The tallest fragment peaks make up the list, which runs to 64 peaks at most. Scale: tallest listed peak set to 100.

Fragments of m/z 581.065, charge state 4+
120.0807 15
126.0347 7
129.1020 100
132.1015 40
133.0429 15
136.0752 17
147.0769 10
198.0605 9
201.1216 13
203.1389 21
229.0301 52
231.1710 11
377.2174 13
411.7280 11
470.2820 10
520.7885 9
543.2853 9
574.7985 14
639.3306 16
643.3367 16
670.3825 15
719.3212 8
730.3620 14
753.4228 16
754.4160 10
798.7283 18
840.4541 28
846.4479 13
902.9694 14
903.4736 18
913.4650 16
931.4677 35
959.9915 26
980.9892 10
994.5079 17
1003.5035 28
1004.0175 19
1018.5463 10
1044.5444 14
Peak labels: y1 = 132.1015 | b18++ = 1003.5035 | b17++ = 959.9915 | y2 = 203.1389 | b16++ isotope = 903.4736 | b18-H2O++ = 994.5079 | imm(Y) = 136.0752 | y12-H2O++ = 643.3367 | b16++ = 902.9694 | b15++ = 846.4479 | b9 = 1018.5463
Best match: KPKGTIEYTVESRDSLNSIAL (highly likely)
Modified residues: none
Elemental formula: C101H169N27O35
Explained intensity: 30%
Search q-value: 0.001
Protein: Oxidation resistance protein 1 (OXR1, Q8N573)
Protein positions: 94-114
Protein's organism: Homo sapiens
Neutral mass: 2320.231 Da

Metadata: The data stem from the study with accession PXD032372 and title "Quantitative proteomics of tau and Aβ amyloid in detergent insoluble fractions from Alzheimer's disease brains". Sample organism: Homo sapiens. Sample conditions: material: frontal cortex; clinical group: Alzheimer's disease. Protease: Lys-N. MS instrument: Orbitrap Eclipse | fragmentation: HCD.